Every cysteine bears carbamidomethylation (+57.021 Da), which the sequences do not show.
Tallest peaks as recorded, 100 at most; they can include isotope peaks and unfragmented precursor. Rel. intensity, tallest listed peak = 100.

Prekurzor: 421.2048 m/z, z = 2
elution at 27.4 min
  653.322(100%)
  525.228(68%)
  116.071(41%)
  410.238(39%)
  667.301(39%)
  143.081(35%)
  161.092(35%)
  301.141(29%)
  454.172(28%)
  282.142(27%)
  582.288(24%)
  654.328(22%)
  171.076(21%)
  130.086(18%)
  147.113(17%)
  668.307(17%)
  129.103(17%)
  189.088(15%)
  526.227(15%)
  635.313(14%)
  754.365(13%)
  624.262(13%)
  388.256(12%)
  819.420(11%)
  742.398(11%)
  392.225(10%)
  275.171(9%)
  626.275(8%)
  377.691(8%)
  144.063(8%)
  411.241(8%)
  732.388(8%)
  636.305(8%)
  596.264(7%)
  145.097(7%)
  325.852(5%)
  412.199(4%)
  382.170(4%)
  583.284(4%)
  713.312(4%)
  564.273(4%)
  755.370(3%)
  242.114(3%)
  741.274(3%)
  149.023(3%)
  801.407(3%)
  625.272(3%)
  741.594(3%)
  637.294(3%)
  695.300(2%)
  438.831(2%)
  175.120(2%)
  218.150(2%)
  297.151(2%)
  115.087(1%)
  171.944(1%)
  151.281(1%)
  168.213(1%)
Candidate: STAGDLGAK with a sodium ion in place of a proton (+21.982 Da) (unlocalised) (prob. 0.90)
Peaks accounted for: 653.322 y7, 667.301 a8, 161.092 a2, 582.288 y6, 654.328 y7+i, 171.076 b2-H2O, 130.086 y1-NH3, 147.113 y1, 668.307 a8+i, 129.103 y1-H2O, 189.088 b2, 635.313 y7-H2O, 754.365 y8, 624.262 b7, 388.256 y4, 275.171 y3, 377.691 y8^2, 636.305 y7-NH3, 596.264 a7, 412.199 precursor-H2O^2, 564.273 y6-H2O, 755.370 y8+i, 242.114 b3-H2O, 695.300 b8, 218.150 y2

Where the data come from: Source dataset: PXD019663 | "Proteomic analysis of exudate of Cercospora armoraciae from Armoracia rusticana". In terms of species, the sample is from Cercospora armoraciae. Sample conditions: material: hyphal exudate droplets; medium: potato dextrose agar; time: 20 days growth. Proteins were digested with trypsin. Instrument = Orbitrap Fusion Lumos.